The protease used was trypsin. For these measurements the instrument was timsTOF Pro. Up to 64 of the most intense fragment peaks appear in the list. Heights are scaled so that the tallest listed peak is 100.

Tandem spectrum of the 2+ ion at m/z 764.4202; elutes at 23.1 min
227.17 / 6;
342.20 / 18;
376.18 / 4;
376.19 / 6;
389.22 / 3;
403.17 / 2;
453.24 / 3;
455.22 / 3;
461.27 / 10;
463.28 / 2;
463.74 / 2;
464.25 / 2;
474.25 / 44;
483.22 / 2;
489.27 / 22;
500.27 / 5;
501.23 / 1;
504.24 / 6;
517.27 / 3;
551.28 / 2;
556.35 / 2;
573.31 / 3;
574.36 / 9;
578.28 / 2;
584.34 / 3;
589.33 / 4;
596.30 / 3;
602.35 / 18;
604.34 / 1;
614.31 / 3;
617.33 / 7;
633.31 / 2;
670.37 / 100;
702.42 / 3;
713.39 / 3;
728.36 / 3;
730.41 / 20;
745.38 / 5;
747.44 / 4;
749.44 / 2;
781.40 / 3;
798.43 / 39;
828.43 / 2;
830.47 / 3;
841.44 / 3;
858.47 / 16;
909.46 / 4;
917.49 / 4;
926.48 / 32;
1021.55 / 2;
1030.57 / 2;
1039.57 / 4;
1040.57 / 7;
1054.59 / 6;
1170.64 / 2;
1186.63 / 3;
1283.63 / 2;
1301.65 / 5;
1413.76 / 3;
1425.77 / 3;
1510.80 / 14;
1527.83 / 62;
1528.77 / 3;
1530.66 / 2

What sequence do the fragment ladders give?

Precursor m/z 764.4202 at 2+ works out to 1526.826 Da neutral mass.

y fragments, read from the C-terminus, starting with one water and one proton (19.018):
y 474.25: +455.23 = a gap, left open
y 573.31: +99.06 = V
y 670.37: +97.06 = P
y 798.43: +128.06 = Q
y 926.48: +128.05 = Q
y 1039.57: +113.09 = L/I
y 1186.63: +147.06 = F
y 1301.65: +115.02 = D
Gap from the last y ion to MH+: 226.18 = maybe L/I + L/I

The b series is read from the N-terminus and starts from a proton (1.007):
b2 227.17: +226.16 = maybe L/I + L/I
b3 342.20: +115.03 = D
b4 489.27: +147.07 = F
b5 602.35: +113.08 = L/I
b6 730.41: +128.06 = Q
b7 858.47: +128.06 = Q
b9 1054.59: +196.12 = a gap consistent with P + V
From: last b ion; to: whole peptide (MH+ - H2O); difference: 455.23 = a gap, left open

Result: <226.16>DFLQQPV<455.23>, incomplete where a mass is shown. L stands for leucine or isoleucine, which have the same mass.

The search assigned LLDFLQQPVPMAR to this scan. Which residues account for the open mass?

LL weighs 226.168, for the gap of 226.16.
PMAR weighs 455.231, for the gap of 455.23.
Whole peptide: calculated 1526.828 Da, measured 1526.826.

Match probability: 99%
Fragment ions: 227.17 [b2]; 342.20 [b3]; 376.19 [int LDF]; 389.22 [int FLQ]; 461.27 [a4]; 463.74 [y8²⁺]; 474.25 [y4]; 489.27 [b4]; 504.24 [int DFLQ]; 573.31 [y5]; 574.36 [a5]; 584.34 [b5-H2O]; 602.35 [b5]; 670.37 [y6]; 702.42 [a6]; 730.41 [b6]; 781.40 [y7-NH3]; 798.43 [y7]; 830.47 [a7]; 841.44 [b7-NH3]; 858.47 [b7]; 909.46 [y8-NH3]; 926.48 [y8]; 1039.57 [y9]; 1054.59 [b9]; 1186.63 [y10]; 1301.65 [y11]; 1527.83 [precursor]